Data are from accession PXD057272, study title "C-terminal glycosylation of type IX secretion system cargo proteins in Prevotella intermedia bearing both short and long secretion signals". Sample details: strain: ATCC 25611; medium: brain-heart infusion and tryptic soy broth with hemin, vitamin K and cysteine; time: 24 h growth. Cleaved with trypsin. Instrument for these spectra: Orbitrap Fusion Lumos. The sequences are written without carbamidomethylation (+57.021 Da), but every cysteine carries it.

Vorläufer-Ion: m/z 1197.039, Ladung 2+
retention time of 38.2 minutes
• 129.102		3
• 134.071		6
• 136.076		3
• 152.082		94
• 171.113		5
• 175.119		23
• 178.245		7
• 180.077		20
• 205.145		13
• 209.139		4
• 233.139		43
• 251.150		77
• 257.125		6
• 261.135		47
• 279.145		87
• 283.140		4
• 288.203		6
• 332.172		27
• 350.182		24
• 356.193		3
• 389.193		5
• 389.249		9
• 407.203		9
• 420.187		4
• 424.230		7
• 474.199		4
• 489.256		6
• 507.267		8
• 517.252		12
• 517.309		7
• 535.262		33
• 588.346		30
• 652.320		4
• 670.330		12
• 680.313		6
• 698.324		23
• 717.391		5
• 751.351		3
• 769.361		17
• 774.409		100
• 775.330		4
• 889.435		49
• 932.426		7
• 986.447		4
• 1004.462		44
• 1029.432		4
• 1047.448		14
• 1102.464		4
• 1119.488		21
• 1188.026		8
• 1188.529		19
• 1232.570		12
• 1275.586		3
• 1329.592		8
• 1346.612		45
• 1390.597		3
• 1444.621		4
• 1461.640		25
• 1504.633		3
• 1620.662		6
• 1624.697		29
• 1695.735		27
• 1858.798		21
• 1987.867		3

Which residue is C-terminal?
Arginine, i.e. R.

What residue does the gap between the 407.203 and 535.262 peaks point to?
Delta = 128.059; match: glutamine (Q) (residue mass 128.059).

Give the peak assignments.
136.076 imm(Y) | 152.082 a1 | 171.113 int. VA | 175.119 y1 | 180.077 b1 | 251.150 a2 | 257.125 int. AGQ | 261.135 b2-H2O | 279.145 b2 | 288.203 y2 | 332.172 b3-H2O | 350.182 b3 | 356.193 int. VAGQ | 389.193 b4-H2O | 389.249 y3 | 407.203 b4 | 420.187 int. AGQY | 507.267 a5 | 517.252 b5-H2O | 517.309 y4 | 535.262 b5 | 588.346 y5 | 670.330 a6 | 680.313 b6-H2O | 698.324 b6 | 717.391 y6 | 751.351 b7-H2O | 769.361 b7 | 774.409 y7 | 889.435 y8 | 932.426 b8 | 986.447 y9-H2O | 1004.462 y9 | 1029.432 b9-H2O | 1047.448 b9 | 1102.464 y10-NH3 | 1119.488 y10 | 1188.026 p-H2O++ | 1188.529 p-NH3++ | 1232.570 y11 | 1329.592 y12-NH3 | 1346.612 y12 | 1444.621 y13-NH3 | 1461.640 y13 | 1504.633 b13 | 1624.697 y14 | 1695.735 y15 | 1858.798 y16

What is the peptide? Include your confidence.
* [+42.0106]-HVAGQYAYDNLDDDGEAQTLR, 90%

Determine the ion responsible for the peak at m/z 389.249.
m/z 389.249 represents y3, namely the last 3 residues (TLR), charge 1+.

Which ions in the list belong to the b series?
b1, b2, b3, b4, b5, b6, b7, b8, b9 and b13.

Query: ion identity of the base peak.
Ion y7 is the peak at m/z 774.409: the last 7 residues (GEAQTLR), charge 1+.